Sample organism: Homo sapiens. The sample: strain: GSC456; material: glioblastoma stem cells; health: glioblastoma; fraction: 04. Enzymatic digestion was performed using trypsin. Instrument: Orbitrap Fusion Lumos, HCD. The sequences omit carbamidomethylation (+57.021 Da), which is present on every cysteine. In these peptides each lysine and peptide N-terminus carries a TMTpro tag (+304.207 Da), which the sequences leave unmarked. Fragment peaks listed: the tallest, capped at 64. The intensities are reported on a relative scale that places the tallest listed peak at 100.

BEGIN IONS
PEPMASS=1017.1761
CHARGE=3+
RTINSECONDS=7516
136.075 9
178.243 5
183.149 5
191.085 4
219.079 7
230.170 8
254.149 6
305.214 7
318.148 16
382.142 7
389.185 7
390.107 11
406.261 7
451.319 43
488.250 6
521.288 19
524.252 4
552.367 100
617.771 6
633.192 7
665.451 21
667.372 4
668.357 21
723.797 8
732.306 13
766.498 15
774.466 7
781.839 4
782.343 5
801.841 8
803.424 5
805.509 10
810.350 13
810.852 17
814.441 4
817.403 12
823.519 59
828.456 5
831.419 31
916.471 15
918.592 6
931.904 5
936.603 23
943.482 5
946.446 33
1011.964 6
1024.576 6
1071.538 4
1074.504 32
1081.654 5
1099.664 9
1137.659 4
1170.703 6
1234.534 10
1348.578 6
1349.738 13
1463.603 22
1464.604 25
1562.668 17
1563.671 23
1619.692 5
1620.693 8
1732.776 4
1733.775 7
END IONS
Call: TDFYDQCNDVGLM(+15.99)AYLGTITK (confidence 99%)
Calculated monoisotopic mass: 3048.5070 Da | Share of listed intensity explained: 76% | Protein: COP9 signalosome complex subunit 6 (COPS6, Q7L5N1) | Measured neutral mass: 3048.506 Da | Stretches of unproven order: none
Assignments:
136.075: immonium Y
191.085: internal-M(+15.99)A-CO
219.079: internal-M(+15.99)A
305.214: intact tag
318.148: internal-GLM(+15.99)
382.142: internal-M(+15.99)AY
389.185: internal-GLM(+15.99)A
390.107: internal-CND
406.261: b1
451.319: y1
521.288: b2
552.367: y2
665.451: y3
668.357: b3
766.498: y4
803.424: a4
805.509: y5-H2O
823.519: y5
831.419: b4
918.592: y6-H2O
936.603: y6
946.446: b5
1074.504: b6
1081.654: y7-H2O
1099.664: y7
1170.703: y8
1234.534: b7
1348.578: b8
1463.603: b9
1464.604: b9+i
1562.668: b10
1563.671: b10+i
1619.692: b11
1620.693: b11+i
1732.776: b12
1733.775: b12+i